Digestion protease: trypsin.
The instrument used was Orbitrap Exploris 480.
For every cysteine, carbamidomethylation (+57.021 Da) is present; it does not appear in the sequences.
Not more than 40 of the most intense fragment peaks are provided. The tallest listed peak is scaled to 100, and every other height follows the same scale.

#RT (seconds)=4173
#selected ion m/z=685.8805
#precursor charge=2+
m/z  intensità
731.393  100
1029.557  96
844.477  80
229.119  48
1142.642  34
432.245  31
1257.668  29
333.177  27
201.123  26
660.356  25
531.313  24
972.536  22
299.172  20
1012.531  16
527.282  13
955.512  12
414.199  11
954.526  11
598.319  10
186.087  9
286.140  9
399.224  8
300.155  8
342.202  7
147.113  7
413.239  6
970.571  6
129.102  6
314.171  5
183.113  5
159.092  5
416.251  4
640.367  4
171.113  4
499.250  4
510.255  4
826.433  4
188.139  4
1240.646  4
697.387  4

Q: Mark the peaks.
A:
147.113 y1 +K
333.177 y3 +GE
432.245 y4 +V
531.313 y5 +V
660.356 y6 +E
731.393 y7 +A
844.477 y8 +I
972.536 y9 +Q
1029.557 y10 +G
1142.642 y11 +L
1257.668 y12 +D
229.119 b2 +ID
342.202 b3 +L
399.224 b4 +G
527.282 b5 +Q
640.367 b6 +I
129.102 y1-H2O
954.526 y9-H2O
955.512 y9-NH3
1012.531 y10-NH3
1240.646 y12-NH3
510.255 b5-NH3
201.123 a2
171.113 int(LG)
186.087 int(GQ)
286.140 int(DLG)
299.172 int(LGQ)
300.155 int(AEV)
314.171 int(IAE)
413.239 int(IAEV)
414.199 int(DLGQ)

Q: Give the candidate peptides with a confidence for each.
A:
  IDLGQIAEVVGEK 0.99

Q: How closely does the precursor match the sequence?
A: That is an error of +0.8 ppm, since the calculated m/z is 685.8799.

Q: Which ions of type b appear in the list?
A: b2, b3, b4, b5 and b6.

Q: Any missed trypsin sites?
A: Missed sites: 0.

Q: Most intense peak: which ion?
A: m/z 731.393 corresponds to y7, i.e. the last 7 residues (AEVVGEK), charge 1+.